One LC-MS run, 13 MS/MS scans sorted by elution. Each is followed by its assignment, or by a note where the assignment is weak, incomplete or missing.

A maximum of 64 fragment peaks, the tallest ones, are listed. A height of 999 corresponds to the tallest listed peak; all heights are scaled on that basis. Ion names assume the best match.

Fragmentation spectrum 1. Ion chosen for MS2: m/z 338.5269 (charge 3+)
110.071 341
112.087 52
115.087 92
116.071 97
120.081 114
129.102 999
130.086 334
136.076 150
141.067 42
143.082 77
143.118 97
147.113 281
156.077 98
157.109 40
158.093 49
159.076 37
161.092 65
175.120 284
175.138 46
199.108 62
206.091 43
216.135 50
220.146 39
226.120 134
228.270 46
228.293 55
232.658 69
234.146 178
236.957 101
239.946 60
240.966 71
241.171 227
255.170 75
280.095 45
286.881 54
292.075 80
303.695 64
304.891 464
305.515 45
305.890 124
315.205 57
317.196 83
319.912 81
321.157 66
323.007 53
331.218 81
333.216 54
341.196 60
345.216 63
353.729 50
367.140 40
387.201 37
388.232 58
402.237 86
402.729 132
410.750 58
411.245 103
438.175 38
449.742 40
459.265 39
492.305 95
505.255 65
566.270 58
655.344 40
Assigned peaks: no assignments
Match: not identified
Precursor neutral mass: 1012.559 Da

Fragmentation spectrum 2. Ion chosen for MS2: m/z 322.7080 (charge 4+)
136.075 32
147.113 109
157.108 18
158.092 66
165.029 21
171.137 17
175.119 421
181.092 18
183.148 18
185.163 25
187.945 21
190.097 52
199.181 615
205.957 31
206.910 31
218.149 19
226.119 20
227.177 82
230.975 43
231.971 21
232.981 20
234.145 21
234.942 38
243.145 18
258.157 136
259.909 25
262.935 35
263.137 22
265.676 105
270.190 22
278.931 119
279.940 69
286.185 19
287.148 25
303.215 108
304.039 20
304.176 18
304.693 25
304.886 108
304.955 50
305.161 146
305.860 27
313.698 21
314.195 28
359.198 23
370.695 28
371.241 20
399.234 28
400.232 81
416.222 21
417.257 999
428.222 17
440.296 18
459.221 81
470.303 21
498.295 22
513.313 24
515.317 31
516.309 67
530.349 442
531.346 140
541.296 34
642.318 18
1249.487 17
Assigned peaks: no assignments
Match: unassigned
Precursor neutral mass: 1286.803 Da

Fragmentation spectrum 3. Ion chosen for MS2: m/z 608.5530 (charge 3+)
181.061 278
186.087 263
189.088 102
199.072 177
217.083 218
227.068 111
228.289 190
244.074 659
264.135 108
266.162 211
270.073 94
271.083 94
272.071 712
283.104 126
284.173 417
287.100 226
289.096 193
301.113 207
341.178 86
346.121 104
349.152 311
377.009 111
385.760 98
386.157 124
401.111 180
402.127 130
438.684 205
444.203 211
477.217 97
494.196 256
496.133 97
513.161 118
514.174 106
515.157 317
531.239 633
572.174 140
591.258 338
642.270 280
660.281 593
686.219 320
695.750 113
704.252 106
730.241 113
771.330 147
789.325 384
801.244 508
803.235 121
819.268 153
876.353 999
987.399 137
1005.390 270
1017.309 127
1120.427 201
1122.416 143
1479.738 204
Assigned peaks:
m/z 284.173: y_2
m/z 444.203: y_3
m/z 531.239: y_4
m/z 660.281: y_5
m/z 789.325: y_6
m/z 876.353: y_7
m/z 438.684: y_7(2+)
m/z 1005.390: y_8
m/z 1120.427: y_9
m/z 289.096: b_2
m/z 819.268: b_7
m/z 266.162: y_2-18
m/z 642.270: y_5-18
m/z 386.157: y_6-18(2+)
m/z 987.399: y_8-18
m/z 494.196: y_8-18(2+)
m/z 271.083: b_2-18
m/z 272.071: b_2-17
m/z 401.111: b_3-17
m/z 515.157: b_4-18
m/z 572.174: b_5-18
m/z 686.219: b_6-18
m/z 801.244: b_7-18
m/z 1017.309: b_9-18
m/z 189.088: ES-28 internal
m/z 199.072: ES-18 internal
m/z 217.083: ES internal
m/z 287.100: DGN internal
m/z 402.127: DGND internal
m/z 514.174: ESC(cam)H internal
Match: QC(cam)EDGNDESEESC(cam)HK
Match probability: 99%
Lower-ranked matches: none in contention
Precursor neutral mass: 1822.637 Da
Stretches of unproven order: Q1-C2, E3-N6, H14-K15

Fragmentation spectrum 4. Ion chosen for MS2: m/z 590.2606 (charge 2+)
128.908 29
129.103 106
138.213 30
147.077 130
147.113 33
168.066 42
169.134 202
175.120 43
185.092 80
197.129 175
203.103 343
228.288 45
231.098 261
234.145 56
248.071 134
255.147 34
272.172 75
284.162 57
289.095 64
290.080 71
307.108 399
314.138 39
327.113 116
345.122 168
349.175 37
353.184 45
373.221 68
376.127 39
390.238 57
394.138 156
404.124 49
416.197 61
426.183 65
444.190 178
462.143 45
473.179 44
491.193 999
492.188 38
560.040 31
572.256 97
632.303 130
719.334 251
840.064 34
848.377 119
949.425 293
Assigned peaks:
m/z 175.120: y_1
m/z 272.172: y_2
m/z 373.221: y_3
m/z 632.303: y_6
m/z 719.334: y_7
m/z 848.377: y_8
m/z 949.425: y_9
m/z 231.098: b_2
m/z 255.147: y_2-17
m/z 314.138: b_3-18
m/z 203.103: a_2
Match: TETESGSDTPR
Match probability: 99%
Lower-ranked matches: none in contention
Precursor neutral mass: 1178.507 Da
Stretches of unproven order: T1-E2, G6-D8

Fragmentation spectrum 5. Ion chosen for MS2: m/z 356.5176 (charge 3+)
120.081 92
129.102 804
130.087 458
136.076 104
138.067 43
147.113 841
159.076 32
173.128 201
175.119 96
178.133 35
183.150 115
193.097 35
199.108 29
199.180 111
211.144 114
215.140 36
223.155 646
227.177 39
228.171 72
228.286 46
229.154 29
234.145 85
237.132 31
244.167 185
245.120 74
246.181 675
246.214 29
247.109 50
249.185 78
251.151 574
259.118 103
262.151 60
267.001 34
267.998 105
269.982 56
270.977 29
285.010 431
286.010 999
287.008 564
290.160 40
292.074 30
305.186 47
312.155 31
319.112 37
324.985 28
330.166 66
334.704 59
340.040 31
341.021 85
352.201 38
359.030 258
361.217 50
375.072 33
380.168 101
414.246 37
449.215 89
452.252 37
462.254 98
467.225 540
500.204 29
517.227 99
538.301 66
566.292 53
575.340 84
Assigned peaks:
m/z 147.113: y_1
m/z 234.145: y_2
m/z 305.186: y_3
m/z 452.252: y_4
m/z 380.168: b_4
m/z 517.227: b_5
m/z 259.118: b_5(2+)
m/z 129.102: y_1-18
m/z 130.087: y_1-17
m/z 500.204: b_5-17
m/z 120.081: imm F
Match: HGANHVFASK
Match probability: 75%
Lower-ranked matches: none in contention
Precursor neutral mass: 1066.531 Da

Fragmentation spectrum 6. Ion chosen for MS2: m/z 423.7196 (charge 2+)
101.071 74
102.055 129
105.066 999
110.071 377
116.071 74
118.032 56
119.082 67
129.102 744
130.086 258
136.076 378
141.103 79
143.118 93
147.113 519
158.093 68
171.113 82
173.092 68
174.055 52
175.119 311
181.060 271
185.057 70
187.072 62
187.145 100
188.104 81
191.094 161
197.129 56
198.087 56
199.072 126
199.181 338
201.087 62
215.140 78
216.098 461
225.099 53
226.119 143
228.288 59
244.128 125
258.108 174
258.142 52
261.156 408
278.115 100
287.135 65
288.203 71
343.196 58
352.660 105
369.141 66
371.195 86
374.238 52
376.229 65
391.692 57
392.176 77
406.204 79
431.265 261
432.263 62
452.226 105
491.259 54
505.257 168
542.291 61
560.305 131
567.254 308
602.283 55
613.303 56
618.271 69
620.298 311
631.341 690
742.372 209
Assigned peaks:
m/z 147.113: y_1
m/z 261.156: y_2
m/z 374.238: y_3
m/z 431.265: y_4
m/z 560.305: y_5
m/z 631.341: y_6
m/z 216.098: b_2
m/z 287.135: b_3
m/z 129.102: y_1-18
m/z 130.086: y_1-17
m/z 244.128: y_2-17
m/z 542.291: y_5-18
m/z 742.372: y_7-17
m/z 371.195: y_7-18(2+)
m/z 198.087: b_2-18
m/z 199.072: b_2-17
m/z 188.104: a_2
m/z 258.108: AEG internal
m/z 101.071: imm Q
m/z 102.055: imm E
Match: SQAEGLNK
Match probability: 95%
Lower-ranked matches: none in contention
Protein match: Endoplasmic reticulum transmembrane protein (101735495, A0A8R2ANS9)
Residues: 189-196
Precursor neutral mass: 845.425 Da
Stretches of unproven order: S1-Q2

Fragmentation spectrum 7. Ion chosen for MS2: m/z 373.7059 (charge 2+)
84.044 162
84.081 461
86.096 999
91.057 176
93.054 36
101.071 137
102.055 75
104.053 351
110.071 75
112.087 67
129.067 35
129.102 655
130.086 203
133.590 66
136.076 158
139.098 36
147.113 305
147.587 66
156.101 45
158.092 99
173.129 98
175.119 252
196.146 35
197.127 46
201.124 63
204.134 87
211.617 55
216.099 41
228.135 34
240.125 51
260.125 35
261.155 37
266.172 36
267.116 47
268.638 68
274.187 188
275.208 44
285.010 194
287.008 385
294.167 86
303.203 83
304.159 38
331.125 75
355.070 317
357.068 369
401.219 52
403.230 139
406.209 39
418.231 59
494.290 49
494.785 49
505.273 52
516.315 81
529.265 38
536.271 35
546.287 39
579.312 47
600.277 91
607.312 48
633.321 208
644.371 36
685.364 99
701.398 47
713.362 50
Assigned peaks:
m/z 147.113: y_1
m/z 204.134: y_2
m/z 303.203: y_3
m/z 418.231: y_4
m/z 546.287: y_5
m/z 633.321: y_6
m/z 201.124: b_2
m/z 129.102: y_1-18
m/z 130.086: y_1-17
m/z 529.265: y_5-17
m/z 173.129: a_2
m/z 331.125: SQD internal
m/z 84.044: imm Q-17
m/z 84.081: imm K-17
m/z 86.096: imm L/I
m/z 101.071: imm Q
Match: LSQDVGK
Match probability: 95%
Lower-ranked matches: none in contention
Precursor neutral mass: 745.397 Da
Stretches of unproven order: none

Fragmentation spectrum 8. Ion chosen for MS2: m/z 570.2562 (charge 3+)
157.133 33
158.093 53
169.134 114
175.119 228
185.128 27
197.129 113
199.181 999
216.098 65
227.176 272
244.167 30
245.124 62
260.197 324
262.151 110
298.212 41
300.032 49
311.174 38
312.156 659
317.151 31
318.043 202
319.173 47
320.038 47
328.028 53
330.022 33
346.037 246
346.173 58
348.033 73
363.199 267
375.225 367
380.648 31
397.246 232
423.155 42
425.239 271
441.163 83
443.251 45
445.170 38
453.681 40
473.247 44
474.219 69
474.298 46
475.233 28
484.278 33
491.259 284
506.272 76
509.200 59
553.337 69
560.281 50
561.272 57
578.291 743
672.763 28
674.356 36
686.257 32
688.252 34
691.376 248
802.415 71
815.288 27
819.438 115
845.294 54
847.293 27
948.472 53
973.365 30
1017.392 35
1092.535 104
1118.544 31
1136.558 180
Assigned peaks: no assignments
Match: none found
Precursor neutral mass: 1707.747 Da

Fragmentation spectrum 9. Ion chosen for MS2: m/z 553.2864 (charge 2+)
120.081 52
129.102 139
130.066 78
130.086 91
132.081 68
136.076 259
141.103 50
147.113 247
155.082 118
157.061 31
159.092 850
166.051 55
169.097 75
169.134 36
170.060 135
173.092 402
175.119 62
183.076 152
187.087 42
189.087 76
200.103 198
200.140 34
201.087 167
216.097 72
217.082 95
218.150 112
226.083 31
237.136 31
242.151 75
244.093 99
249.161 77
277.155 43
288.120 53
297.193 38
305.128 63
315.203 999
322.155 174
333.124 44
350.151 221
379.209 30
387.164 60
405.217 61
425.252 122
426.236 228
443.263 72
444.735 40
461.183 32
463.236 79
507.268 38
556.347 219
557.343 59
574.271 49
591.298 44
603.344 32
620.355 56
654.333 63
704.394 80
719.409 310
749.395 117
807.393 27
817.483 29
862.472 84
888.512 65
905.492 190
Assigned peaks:
m/z 175.119: y_1
m/z 379.209: y_3
m/z 507.268: y_4
m/z 620.355: y_5
m/z 749.395: y_6
m/z 862.472: y_7
m/z 244.093: b_2
m/z 226.083: b_2-18
m/z 216.097: a_2
m/z 120.081: imm F
Match: NEIELQGFR
Match probability: 85%
Lower-ranked matches: none in contention
Precursor neutral mass: 1104.558 Da
Stretches of unproven order: N1-E2, G7-F8
Further peaks fit a co-eluting peptide: AQWYLQPAK (2+, m/z 552.80): y_1 147.113, b_2 200.103, y_2 218.150, y_3 315.203, y_4 443.263, y_5 556.347, y_6 719.409, y_7 905.492

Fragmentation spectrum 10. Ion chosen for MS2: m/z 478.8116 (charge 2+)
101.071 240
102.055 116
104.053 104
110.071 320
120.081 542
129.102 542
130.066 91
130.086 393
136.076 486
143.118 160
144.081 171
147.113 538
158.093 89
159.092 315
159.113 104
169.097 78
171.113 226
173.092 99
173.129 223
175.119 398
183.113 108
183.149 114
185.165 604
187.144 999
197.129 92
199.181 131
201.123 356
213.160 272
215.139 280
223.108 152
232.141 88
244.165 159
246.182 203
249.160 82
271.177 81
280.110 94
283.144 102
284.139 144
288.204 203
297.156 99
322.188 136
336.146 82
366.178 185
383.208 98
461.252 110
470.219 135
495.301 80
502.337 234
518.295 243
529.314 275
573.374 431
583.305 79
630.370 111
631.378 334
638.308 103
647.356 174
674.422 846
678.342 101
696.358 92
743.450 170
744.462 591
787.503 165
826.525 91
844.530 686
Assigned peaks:
m/z 175.119: y_1
m/z 288.204: y_2
m/z 518.295: y_4
m/z 631.378: y_5
m/z 744.462: y_6
m/z 213.160: b_2
m/z 158.093: y_1-17
m/z 271.177: y_2-17
m/z 185.165: a_2
m/z 102.055: imm E
Match: LVIITELR
Match probability: 85%
Lower-ranked matches: none in contention
Precursor neutral mass: 955.609 Da
Stretches of unproven order: L1-V2, T5-E6

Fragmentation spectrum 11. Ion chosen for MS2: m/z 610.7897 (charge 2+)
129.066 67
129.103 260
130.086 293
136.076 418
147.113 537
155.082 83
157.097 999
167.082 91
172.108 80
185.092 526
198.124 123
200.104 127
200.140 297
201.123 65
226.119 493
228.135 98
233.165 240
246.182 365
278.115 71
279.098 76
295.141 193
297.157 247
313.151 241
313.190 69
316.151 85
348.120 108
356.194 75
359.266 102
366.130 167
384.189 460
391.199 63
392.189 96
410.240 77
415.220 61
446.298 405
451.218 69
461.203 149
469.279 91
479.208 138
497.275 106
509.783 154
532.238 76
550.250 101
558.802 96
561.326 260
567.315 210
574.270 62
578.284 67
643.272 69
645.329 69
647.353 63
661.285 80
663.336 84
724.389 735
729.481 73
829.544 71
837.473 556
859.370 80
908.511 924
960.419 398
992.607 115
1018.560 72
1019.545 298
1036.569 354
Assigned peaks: no assignments
Match: unidentified
Precursor neutral mass: 1219.565 Da

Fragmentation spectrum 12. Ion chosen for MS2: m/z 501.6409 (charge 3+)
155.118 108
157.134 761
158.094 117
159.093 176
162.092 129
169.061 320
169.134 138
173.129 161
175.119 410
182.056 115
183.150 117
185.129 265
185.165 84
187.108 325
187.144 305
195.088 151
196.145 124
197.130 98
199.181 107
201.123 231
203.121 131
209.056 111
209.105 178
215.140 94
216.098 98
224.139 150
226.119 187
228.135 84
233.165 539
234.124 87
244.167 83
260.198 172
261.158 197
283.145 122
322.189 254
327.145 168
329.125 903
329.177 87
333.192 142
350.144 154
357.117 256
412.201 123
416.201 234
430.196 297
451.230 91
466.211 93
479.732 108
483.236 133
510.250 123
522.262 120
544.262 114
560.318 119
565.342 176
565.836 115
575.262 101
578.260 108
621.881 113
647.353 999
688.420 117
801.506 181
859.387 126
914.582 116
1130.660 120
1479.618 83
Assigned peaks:
m/z 260.198: y_2
m/z 560.318: y_4
m/z 688.420: y_5
m/z 801.506: y_6
m/z 914.582: y_7
m/z 565.342: y_9(2+)
m/z 621.881: y_10(2+)
m/z 261.158: b_2
m/z 233.165: a_2
Match: IFLSQLLKYHIK
Match probability: 90%
Lower-ranked matches: none in contention
Precursor neutral mass: 1501.901 Da
Stretches of unproven order: I1-F2, S4-Q5, Y9-H10, I11-K12

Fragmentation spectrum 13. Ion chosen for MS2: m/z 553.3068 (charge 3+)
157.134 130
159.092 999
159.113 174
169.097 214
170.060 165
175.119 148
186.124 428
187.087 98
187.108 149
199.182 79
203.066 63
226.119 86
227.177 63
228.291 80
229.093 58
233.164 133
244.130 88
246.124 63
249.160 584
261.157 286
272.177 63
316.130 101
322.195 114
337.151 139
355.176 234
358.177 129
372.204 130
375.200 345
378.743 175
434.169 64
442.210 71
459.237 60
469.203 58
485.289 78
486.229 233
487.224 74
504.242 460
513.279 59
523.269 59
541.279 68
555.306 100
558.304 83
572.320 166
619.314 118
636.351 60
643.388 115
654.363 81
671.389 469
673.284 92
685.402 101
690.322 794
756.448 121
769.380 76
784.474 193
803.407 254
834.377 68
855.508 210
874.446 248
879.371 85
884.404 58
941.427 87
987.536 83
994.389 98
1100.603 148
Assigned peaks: no assignments
Match: unassigned
Precursor neutral mass: 1656.899 Da

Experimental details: Organism: Bombyx mori. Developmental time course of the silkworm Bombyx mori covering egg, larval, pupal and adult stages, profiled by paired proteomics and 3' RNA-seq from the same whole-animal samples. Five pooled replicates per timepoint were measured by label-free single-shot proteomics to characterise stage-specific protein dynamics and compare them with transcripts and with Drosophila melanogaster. Recorded for this sample: material: whole animal; time: egg, freshly laid (white); stage: egg. The protease here was trypsin. Which instrument and fragmentation? Orbitrap Exploris 480 and HCD.